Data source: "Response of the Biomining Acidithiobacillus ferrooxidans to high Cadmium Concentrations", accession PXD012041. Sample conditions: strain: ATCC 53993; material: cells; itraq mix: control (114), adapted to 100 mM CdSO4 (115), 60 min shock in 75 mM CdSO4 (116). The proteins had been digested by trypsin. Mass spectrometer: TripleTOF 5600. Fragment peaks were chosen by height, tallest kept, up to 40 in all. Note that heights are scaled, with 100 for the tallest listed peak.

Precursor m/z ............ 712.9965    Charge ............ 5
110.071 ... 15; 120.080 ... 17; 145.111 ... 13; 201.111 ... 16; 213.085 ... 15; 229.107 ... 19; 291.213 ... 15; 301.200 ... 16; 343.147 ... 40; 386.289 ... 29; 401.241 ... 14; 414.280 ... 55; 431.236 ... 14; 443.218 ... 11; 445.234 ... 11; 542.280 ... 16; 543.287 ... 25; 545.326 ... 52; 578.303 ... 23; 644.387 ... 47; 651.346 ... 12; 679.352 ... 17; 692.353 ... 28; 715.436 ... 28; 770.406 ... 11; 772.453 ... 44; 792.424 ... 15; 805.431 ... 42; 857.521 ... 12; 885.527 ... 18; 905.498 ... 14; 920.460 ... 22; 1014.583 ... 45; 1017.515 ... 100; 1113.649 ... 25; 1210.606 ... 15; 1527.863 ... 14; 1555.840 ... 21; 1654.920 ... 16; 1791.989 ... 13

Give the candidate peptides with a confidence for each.
[+144.1021]-VGIMVAGLEVPHAHVHLIPMNAIPDLNFANAR (0.99)

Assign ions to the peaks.
110.071 is imm(H); 120.080 is imm(F); 145.111 is intact tag; 301.200 is b2; 343.147 is internal PMN; 386.289 is a3; 414.280 is b3; 431.236 is y4; 443.218 is internal PHAH; 445.234 is internal HAHV; 542.280 is internal PHAHV; 545.326 is b4; 578.303 is y5; 644.387 is b5; 692.353 is y6; 715.436 is b6; 772.453 is b7; 805.431 is y7; 885.527 is b8; 920.460 is y8; 1014.583 is b9; 1017.515 is y9; 1113.649 is b10; 1527.863 is a14; 1555.840 is b14; 1654.920 is b15; 1791.989 is b16

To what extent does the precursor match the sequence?
Calculated m/z 712.9879 implies an error of +12.1 ppm.

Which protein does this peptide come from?
HIT family protein (DN052_12705, A0A2W1K144), residues 80 to 111.

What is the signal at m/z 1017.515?
The ion at m/z 1017.515 is y9, corresponding to the last 9 residues (PDLNFANAR), charge 1+.

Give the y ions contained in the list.
y4, y5, y6, y7, y8 and y9.